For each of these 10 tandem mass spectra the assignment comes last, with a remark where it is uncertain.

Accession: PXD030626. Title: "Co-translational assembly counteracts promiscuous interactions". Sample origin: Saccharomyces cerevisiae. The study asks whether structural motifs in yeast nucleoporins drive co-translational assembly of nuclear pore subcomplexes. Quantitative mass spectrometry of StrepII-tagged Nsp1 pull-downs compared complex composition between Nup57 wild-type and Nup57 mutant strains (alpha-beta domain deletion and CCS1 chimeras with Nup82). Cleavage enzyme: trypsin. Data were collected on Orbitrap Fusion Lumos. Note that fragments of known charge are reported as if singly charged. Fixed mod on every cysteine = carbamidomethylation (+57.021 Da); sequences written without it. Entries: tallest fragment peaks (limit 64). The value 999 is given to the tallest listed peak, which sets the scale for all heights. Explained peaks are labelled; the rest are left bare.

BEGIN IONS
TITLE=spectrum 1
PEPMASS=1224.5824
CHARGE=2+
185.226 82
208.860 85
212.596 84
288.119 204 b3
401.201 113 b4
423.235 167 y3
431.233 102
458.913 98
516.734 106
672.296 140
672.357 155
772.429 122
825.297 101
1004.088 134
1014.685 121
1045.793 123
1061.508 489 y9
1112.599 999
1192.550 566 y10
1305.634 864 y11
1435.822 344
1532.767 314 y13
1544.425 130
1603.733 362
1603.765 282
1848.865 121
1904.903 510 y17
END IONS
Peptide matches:
* TGEIAAGDEANILMSSYAMVFTR as its M+1 isotope 0.90
PTMs: none
Calculated mass: 2446.1508 Da
Bonds covered: 8 of 22

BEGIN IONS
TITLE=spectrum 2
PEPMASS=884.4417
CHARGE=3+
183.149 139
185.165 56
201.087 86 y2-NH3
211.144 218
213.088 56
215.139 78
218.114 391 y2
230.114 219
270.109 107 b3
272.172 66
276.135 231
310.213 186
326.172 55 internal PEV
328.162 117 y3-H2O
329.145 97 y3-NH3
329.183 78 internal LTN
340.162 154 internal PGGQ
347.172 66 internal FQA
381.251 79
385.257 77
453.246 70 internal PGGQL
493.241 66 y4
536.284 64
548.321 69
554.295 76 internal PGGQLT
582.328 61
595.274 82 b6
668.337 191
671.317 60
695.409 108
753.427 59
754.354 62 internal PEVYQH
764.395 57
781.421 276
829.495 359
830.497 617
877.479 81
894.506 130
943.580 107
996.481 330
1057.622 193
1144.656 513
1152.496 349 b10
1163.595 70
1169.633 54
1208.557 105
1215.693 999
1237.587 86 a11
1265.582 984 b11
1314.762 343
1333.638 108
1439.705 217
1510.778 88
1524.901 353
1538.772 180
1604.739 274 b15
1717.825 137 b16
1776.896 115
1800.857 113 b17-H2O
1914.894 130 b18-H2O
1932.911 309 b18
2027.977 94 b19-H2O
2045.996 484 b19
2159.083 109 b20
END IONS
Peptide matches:
* GPDPEVYQHEIPGGQLTNLLFQAQ 0.90
PTMs: none
Calculated mass: 2650.3027 Da
Bonds covered: 10 of 23
Cleavage: one end was not made by the enzyme

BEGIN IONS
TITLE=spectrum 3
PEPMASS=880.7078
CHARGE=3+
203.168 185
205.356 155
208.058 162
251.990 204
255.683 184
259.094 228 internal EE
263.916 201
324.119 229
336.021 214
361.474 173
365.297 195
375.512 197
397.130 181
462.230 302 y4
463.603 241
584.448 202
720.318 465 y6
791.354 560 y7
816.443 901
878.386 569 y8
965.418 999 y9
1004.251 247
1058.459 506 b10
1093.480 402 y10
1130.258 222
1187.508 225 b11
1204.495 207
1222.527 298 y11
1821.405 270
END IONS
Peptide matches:
* KEVEAEGDAEEETEQSSAEESAER as its M+1 isotope 0.90
PTMs: none
Calculated mass: 2638.1002 Da
Bonds covered: 9 of 23

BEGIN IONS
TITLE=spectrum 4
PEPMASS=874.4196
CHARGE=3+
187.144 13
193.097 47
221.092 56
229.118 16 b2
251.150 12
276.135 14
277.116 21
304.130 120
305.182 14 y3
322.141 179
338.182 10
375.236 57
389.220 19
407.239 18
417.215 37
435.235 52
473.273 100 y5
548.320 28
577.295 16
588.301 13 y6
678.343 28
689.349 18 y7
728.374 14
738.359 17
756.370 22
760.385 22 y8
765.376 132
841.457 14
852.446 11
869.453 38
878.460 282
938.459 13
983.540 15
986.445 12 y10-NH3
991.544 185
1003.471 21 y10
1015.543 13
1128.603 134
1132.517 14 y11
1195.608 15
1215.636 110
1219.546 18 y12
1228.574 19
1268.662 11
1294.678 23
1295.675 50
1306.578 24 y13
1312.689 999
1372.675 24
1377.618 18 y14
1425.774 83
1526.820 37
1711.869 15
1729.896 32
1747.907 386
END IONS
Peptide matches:
* IDLPSVSSTSTGVASSEQDATDPASAK 0.90
PTMs: none
Calculated mass: 2620.2352 Da
Bonds covered: 11 of 26

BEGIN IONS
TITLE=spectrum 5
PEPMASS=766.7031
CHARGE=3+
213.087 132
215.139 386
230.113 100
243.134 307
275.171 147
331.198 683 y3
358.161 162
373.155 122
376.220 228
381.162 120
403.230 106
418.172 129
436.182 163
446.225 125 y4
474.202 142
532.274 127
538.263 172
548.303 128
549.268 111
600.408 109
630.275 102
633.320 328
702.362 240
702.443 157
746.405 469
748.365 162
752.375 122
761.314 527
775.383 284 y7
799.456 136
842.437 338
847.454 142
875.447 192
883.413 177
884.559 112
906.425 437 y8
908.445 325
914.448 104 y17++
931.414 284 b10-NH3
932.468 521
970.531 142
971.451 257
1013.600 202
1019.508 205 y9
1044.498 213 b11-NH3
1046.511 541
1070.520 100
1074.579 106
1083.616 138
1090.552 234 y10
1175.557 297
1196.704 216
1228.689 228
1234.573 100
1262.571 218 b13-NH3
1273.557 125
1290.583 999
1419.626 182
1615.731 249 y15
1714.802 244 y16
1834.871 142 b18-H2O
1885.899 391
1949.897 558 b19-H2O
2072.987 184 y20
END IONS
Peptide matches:
* QPGSTIVAGDIM[Oxidation]AIMTLDDPSK, carrying a sodium ion in place of a proton (+21.982 Da) at an undetermined site 0.40

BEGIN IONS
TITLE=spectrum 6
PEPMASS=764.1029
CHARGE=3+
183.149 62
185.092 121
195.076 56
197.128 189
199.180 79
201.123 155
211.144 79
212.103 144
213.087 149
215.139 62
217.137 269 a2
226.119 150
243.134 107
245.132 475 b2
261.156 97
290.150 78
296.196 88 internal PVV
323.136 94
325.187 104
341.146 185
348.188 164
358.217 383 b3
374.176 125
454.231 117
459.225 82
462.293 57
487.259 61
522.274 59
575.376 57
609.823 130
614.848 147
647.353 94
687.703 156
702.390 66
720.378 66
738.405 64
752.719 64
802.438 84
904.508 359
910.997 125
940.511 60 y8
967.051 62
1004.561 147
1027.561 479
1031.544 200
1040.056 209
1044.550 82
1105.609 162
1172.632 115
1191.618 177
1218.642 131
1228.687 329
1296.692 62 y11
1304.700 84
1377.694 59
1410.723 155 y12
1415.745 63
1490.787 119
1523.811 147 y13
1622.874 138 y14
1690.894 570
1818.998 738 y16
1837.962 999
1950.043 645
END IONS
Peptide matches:
* MLLIPVVLNDQLTHVVEEVK as its M+1 isotope 0.90
PTMs: none
Calculated mass: 2288.2814 Da
Bonds covered: 8 of 19

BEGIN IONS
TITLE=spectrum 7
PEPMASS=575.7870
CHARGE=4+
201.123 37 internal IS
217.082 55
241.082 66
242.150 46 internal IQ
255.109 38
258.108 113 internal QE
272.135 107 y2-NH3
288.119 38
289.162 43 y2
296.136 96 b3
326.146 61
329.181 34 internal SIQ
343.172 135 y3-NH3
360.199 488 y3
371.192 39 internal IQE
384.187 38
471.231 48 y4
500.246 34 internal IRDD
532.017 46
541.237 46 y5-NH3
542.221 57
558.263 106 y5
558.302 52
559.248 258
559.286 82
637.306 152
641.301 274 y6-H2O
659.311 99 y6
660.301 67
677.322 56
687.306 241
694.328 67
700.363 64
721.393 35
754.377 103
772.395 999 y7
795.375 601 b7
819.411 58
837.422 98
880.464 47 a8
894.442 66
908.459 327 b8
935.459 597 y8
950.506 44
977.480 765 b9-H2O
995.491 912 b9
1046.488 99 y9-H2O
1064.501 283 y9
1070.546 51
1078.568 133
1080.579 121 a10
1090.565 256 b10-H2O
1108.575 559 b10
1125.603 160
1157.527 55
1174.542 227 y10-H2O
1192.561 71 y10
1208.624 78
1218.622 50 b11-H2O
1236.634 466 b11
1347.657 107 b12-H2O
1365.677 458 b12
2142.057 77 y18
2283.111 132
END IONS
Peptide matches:
* TGHIRDDISIQEYLTSE[Dehydrated]ANR 0.55
* TGHIRDDISIQEYLTS[Dehydrated]EANR 0.30
Too few site-determining ions to place the modification firmly.

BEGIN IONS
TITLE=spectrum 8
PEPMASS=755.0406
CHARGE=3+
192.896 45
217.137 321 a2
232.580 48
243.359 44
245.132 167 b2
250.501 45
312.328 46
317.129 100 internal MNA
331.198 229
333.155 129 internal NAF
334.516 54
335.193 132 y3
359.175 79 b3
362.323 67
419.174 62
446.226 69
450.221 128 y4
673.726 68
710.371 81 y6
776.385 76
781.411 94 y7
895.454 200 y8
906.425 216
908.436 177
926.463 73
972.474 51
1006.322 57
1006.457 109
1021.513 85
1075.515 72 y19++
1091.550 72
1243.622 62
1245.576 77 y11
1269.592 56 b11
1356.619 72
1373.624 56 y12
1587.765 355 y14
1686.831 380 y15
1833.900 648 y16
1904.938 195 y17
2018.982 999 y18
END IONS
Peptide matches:
* LMNAFVTIQNDVNAFIDSTK with a sodium ion in place of a proton (+21.982 Da); the site is not settled 0.90

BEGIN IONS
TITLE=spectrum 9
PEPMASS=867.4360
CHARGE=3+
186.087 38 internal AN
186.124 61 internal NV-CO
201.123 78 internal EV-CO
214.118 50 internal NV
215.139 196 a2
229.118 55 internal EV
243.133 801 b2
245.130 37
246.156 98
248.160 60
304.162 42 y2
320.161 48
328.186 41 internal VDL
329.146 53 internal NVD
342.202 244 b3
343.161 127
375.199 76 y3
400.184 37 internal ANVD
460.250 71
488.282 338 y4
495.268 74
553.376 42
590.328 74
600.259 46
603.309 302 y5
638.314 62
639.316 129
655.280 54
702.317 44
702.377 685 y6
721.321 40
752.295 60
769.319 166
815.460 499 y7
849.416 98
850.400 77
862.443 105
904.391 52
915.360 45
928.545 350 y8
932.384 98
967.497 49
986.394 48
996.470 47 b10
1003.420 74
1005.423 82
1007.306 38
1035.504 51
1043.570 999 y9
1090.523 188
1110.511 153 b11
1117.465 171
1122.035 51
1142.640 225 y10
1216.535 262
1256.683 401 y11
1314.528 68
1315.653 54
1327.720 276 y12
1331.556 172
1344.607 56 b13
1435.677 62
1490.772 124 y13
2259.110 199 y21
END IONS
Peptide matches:
* IEVPGGTNNNNYANVDLIVDIAER 0.99
PTMs: none
Calculated mass: 2599.2878 Da
Bonds covered: 15 of 23
Cleavage: one end was not made by the enzyme

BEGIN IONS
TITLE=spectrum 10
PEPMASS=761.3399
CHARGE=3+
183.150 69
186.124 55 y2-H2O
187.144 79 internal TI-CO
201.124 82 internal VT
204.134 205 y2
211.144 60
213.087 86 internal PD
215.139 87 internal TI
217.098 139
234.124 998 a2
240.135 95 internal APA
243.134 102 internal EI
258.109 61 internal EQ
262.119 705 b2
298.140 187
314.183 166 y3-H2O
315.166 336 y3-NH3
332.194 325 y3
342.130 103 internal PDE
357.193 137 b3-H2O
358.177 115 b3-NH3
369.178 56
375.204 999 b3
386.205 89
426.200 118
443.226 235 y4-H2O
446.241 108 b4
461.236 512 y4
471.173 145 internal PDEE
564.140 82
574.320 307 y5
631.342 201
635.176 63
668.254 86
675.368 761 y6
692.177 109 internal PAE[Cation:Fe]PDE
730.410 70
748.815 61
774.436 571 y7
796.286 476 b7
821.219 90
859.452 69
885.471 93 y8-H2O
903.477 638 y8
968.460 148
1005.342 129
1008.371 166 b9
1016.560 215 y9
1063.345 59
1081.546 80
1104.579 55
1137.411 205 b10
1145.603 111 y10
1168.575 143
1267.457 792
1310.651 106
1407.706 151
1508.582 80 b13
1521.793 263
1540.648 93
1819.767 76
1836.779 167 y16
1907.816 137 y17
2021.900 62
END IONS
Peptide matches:
* NFLAPAEPDEEIEVTIEQGK plus an iron(III) ion in place of three protons (+52.911 Da), site not determined 0.90